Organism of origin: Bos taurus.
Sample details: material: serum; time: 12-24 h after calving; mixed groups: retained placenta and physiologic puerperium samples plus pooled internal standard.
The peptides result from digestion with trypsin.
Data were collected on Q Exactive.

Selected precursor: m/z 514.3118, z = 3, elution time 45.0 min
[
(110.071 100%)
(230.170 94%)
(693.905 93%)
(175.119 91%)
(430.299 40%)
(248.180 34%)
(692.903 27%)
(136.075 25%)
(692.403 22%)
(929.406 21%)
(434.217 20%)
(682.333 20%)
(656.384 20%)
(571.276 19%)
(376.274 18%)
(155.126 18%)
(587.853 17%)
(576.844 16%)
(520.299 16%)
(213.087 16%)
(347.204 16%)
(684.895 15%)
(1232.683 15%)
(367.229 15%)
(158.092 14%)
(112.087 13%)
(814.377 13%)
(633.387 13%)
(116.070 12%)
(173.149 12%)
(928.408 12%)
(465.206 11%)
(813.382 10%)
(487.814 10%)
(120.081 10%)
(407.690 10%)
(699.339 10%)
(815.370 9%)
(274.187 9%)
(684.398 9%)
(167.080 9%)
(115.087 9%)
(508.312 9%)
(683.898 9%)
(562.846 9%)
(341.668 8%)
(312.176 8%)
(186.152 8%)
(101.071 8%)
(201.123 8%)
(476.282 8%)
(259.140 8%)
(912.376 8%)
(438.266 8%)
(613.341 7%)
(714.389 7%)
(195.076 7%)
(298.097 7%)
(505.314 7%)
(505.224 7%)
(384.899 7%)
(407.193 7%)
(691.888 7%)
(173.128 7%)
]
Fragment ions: 110.071 Imm-H, 112.087 Imm-R-NH3, 158.092 y1-NH3, 175.119 y1, 230.170 whole tag, 259.140 y2-NH3, 341.668 b4²⁺, 367.229 b1, 430.299 y5²⁺, 438.266 b2, 487.814 y6²⁺, 508.312 p-H2O³⁺, 520.299 b5²⁺, 576.844 b6²⁺, 587.853 y8²⁺, 633.387 b7²⁺, 682.333 b4, 683.898 b8²⁺, 684.398 b8²⁺ M+1, 684.895 b8²⁺ M+2
Rank 1: [TMT6plex]-HAEDK[TMT6plex]LITR [very strong]
PTMs: a TMT 6/10/11-plex tag on the N-terminus and a TMT 6/10/11-plex tag on K5
Molecular formula: C62[13C]8H119N17[15N]2O19
Calculated monoisotopic mass: 1539.9139 Da
Error: -0.2 ppm
Intensity explained: 46%
Precursor neutral mass: 1539.914 Da
Residues the ladder does not order: none